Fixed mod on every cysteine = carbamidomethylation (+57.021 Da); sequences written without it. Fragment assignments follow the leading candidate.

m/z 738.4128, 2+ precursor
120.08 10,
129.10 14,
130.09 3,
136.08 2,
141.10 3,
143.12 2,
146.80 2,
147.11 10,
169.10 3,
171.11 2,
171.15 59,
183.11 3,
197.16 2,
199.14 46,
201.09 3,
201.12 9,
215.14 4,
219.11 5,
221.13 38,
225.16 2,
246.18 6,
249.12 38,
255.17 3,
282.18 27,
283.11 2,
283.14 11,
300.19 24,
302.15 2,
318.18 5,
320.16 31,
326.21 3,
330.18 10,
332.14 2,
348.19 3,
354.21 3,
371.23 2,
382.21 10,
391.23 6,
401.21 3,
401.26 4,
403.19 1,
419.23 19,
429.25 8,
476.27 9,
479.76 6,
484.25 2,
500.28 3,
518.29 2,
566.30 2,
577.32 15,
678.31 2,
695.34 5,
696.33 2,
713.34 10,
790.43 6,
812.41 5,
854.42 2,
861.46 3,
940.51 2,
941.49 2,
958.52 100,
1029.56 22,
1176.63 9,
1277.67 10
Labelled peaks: y1 +K (147.11), y2 +V (246.18), y4 +TE (476.27), y5 +T (577.32), y7 +NV (790.43), y8 +A (861.46), y9 +P (958.52), y9^2 (479.76), y10 +A (1029.56), y11 +F (1176.63), y12 +T (1277.67), b2 +VV (199.14), b3 +T (300.19), b5 +FA (518.29), y1-H2O (129.10), y1-NH3 (130.09), y9-H2O (940.51), y9-NH3 (941.49), b3-H2O (282.18), b4-H2O (429.25), b5-H2O (500.28), a2 (171.15), internal-AP-CO (141.10), internal-AP (169.10), internal-VT-H2O (183.11), internal-VT (201.12), internal-FA (219.11), internal-TF-CO (221.13), internal-TF (249.12), internal-PAN (283.14), internal-TFA-H2O (302.15), internal-TFA (320.16), internal-VTF-H2O (330.18), internal-TTE (332.14), internal-VTF (348.19), internal-PANV (382.21), internal-VTFA (419.23), F immonium (120.08)
Likeliest peptide: VVTFAPANVTTEVK
P(correct): 90%
PTMs: none | Formula: C67H110N16O21 | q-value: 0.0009 | Observed mass: 1474.811 Da | Specificity: one end was not made by the enzyme | Residues whose order the peaks leave open: N8-V9, T11-E12

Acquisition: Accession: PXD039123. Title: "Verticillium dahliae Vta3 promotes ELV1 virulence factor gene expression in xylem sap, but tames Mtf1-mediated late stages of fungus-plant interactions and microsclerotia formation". Material from Verticillium dahliae JR2 was analysed. Recorded for this sample: strain: JR2; material: mycelium; medium: potato dextrose medium; time: 5 days growth; extract: GFP-Trap pull-down eluate. The protease used was trypsin. Data acquired on Q Exactive HF. Multiply charged fragments may be listed at their singly charged m/z, since the data were charge-deconvoluted.